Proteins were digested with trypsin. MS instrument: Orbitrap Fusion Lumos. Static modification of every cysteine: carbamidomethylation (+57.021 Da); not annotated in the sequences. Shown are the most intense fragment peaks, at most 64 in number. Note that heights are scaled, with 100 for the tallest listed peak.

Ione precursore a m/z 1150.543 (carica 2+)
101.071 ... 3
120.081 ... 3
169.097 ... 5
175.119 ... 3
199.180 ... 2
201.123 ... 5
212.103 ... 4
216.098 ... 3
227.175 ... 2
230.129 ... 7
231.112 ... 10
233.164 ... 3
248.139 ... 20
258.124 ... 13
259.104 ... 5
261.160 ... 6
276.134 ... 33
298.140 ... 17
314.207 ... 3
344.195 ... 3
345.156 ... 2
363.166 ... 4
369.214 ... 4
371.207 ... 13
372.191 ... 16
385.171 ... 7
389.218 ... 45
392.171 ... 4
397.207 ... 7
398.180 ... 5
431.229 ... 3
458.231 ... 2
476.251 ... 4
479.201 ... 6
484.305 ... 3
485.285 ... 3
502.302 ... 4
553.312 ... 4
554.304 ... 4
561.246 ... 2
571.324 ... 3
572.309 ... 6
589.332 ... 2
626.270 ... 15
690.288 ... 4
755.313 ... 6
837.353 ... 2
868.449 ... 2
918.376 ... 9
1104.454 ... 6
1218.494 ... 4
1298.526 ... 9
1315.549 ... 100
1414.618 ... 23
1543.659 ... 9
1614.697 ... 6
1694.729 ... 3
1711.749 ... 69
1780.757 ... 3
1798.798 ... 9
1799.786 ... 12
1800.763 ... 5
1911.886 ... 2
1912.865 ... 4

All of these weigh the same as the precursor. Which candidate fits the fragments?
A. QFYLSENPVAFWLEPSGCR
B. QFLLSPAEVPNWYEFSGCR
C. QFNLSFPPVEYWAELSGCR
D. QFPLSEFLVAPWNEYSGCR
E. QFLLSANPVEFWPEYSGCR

QFLLSPAEVPNWYEFSGCR, listed as B. b and y ions matched to peaks: 4 for A, 17 for B, 4 for C, 4 for D and 10 for E.

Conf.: secure, 99%
Labelled peaks: 101.07 (a1), 120.08 (imm F), 169.10 (internal PA), 175.12 (y1), 199.18 (internal LL-28), 201.12 (internal LS), 212.10 (internal PN), 227.18 (internal LL), 233.16 (internal FL-28), 248.14 (a2), 258.12 (b2-18), 259.10 (b2-17), 261.16 (internal FL), 276.13 (b2), 298.14 (internal PAE), 314.21 (internal LLS), 369.21 (internal LSPA), 371.21 (b3-18), 372.19 (b3-17), 385.17 (internal SPAE), 389.22 (b3), 392.17 (y3), 397.21 (internal PAEV), 398.18 (internal PNW), 479.20 (y4), 502.30 (b4), 561.25 (internal PNWY), 571.32 (b5-18), 572.31 (b5-17), 589.33 (b5), 626.27 (y5), 690.29 (internal PNWYE), 755.31 (y6), 837.35 (internal PNWYEF), 868.45 (b8-18), 918.38 (y7), 1104.45 (y8), 1218.49 (y9), 1298.53 (y10-17), 1315.55 (y10), 1414.62 (y11), 1543.66 (y12), 1614.70 (y13), 1694.73 (y14-17), 1711.75 (y14), 1780.76 (y15-18)